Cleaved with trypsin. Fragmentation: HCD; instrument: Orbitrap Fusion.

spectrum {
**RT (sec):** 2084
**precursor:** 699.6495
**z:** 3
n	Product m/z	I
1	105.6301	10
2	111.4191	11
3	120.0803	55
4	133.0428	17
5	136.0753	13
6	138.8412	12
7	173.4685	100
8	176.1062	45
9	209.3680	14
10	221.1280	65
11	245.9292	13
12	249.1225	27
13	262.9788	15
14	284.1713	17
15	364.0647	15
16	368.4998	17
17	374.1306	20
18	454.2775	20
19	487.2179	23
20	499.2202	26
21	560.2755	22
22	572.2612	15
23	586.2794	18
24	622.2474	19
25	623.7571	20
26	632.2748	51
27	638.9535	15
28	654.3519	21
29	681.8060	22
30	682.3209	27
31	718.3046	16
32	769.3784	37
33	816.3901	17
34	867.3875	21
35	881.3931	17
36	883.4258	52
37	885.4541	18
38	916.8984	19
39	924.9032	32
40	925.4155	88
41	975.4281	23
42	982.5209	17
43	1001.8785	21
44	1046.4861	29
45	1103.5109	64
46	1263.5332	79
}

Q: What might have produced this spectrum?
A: {"FTSGNDLVC[Carbamidomethyl]GYNDEAGLHK": "firm"}

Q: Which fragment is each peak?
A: 120.0803 imm(F), 133.0428 imm(C(cam)), 136.0753 imm(Y), 221.1280 a2, 249.1225 b2, 284.1713 y2, 374.1306 int. SGND, 454.2775 y4, 622.2474 b6, 623.7571 y11-NH3²⁺, 632.2748 y11²⁺, 654.3519 y6, 681.8060 y12²⁺, 718.3046 b7-NH3, 769.3784 y7, 816.3901 b8-H2O, 881.3931 y16²⁺, 883.4258 y8, 924.9032 y17²⁺, 975.4281 y18²⁺, 1046.4861 y9, 1103.5109 y10, 1263.5332 y11